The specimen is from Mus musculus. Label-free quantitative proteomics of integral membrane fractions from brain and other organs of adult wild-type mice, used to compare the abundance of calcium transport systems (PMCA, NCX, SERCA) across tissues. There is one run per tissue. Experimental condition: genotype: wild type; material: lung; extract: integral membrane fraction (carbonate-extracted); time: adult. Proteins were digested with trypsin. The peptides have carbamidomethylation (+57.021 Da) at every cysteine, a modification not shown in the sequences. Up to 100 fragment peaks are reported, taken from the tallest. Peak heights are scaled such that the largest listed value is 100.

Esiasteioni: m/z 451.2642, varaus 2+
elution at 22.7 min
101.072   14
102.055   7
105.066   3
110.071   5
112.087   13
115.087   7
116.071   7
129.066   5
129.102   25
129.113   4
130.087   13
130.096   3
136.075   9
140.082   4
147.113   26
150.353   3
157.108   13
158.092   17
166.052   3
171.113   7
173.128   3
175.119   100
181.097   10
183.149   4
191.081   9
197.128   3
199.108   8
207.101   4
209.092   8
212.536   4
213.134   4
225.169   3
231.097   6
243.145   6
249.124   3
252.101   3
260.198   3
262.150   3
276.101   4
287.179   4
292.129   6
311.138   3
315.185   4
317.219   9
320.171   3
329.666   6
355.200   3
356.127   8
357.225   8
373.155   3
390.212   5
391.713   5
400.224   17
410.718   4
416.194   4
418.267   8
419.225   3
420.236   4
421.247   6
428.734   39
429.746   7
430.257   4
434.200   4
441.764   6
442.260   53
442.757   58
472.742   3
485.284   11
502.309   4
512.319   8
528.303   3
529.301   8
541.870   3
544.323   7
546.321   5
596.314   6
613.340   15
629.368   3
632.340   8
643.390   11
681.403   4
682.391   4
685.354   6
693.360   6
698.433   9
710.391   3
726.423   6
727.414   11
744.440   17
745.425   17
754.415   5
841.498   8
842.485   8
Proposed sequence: RILESQR (35%); alternatively RLIEQSR (25%)
Precursor neutral mass: 900.514 Da
Peak assignments, taking the likeliest candidate:
- y1, 175.119
- precursor-NH3++, 442.757
- precursor-H2O++, 442.260
- y6, 745.425
- y1-NH3, 158.092
- imm(Q), 101.072
- y1-H2O, 157.108
- imm(R-NH3), 112.087
- b6, 727.414
- b4, 512.319
- y5, 632.340
- imm(E), 102.055
- y3, 390.212
- a1, 129.113
- b6-NH3, 710.391
Likely interfering peptide: RTVQQLR [z=2] - b3 357.225, b4 485.284, y4 544.323, y5 643.390, y6 744.440